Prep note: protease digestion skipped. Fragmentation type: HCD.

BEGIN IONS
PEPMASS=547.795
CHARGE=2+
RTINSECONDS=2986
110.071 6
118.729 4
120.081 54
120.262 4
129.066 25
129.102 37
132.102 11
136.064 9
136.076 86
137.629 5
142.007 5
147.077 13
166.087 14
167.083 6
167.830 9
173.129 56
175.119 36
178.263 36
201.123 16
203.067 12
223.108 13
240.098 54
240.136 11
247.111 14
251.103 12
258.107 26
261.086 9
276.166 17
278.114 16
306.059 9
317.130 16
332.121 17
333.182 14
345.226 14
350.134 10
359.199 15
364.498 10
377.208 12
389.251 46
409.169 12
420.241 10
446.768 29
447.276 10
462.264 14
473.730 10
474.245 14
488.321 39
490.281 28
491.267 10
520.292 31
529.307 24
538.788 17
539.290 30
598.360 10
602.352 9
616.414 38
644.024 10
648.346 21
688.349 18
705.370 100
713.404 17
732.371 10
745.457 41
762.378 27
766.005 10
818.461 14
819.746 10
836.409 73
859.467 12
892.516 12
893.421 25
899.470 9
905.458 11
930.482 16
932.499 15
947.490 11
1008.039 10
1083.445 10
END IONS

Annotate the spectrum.
175.119 is y1 +R, 389.251 is y3 +TL, 488.321 is y4 +V, 616.414 is y5 +K, 745.457 is y6 +E, 892.516 is y7 +F, 446.768 is y7(2+), 490.281 is y8(2+) +S, 203.067 is b2 +DS, 350.134 is b3 +F, 332.121 is b3-18, 538.788 is precursor-18(2+), 539.290 is precursor-17(2+), 120.081 is imm. F

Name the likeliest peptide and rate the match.
1. DSFEKVTLR - very high